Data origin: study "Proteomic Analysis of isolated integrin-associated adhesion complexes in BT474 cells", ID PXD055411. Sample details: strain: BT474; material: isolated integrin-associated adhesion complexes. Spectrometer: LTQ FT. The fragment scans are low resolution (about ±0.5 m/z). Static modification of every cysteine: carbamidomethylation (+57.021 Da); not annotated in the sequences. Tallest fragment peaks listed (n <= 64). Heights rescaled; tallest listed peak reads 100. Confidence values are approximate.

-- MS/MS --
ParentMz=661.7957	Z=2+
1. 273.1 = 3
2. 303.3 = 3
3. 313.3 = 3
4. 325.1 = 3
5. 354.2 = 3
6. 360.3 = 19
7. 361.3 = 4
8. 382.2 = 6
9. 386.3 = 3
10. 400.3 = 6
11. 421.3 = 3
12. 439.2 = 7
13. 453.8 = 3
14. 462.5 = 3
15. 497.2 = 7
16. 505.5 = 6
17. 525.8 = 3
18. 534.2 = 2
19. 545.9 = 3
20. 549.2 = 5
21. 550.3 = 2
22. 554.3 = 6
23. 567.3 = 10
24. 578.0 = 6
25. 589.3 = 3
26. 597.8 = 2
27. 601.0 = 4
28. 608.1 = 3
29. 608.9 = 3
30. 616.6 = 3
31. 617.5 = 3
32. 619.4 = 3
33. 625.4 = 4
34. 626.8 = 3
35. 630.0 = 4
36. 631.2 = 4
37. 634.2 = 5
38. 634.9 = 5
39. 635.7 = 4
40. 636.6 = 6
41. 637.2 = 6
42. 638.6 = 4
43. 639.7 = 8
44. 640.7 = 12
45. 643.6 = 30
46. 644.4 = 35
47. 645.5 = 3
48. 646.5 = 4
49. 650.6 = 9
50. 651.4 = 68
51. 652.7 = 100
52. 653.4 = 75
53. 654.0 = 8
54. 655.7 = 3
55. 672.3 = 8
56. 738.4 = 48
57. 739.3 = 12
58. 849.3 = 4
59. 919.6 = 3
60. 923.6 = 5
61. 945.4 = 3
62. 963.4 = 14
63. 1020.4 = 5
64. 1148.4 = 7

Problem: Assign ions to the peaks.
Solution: {"prec-H2O++": 652.7, "y6": 651.4, "y7": 738.4, "y3": 360.3, "b11": 963.4, "y7 isotope": 739.3, "b7-H2O": 567.3, "b8": 672.3, "y4": 497.2, "b6-H2O": 439.2, "y5": 554.3, "b5": 400.3, "b5-H2O": 382.2, "b12": 1020.4, "y3 isotope": 361.3, "y2": 303.3, "b4": 313.3, "b11-H2O": 945.4}

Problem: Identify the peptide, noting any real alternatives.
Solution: [-17.0265]-QGSGSGQSPGHGQR
Match confidence: 99%

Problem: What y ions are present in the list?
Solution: y2, y3, y4, y5, y6 and y7.

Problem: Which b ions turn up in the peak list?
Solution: b4, b5, b8, b11 and b12.